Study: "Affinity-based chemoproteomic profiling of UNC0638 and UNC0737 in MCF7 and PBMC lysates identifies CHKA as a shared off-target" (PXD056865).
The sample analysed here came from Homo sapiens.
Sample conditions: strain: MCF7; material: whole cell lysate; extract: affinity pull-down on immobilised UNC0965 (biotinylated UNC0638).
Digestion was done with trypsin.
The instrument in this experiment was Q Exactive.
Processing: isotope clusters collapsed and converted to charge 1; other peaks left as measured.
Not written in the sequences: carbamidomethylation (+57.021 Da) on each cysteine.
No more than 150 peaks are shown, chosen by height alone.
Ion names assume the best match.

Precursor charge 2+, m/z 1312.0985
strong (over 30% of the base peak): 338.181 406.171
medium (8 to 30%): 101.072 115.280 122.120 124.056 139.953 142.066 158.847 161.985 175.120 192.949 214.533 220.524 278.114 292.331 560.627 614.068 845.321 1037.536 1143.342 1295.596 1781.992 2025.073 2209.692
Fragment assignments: y1 at 175.120 | y2 at 338.181 | y9 at 1037.536 | b2 at 278.114 | b3 at 406.171 | Q immonium at 101.072
Putative IDs:
1) NYQFFIGENM[Oxidation]NPDGMVALLDYR, probability 55%
2) other, probability 45%
Measured neutral mass: 2622.182 Da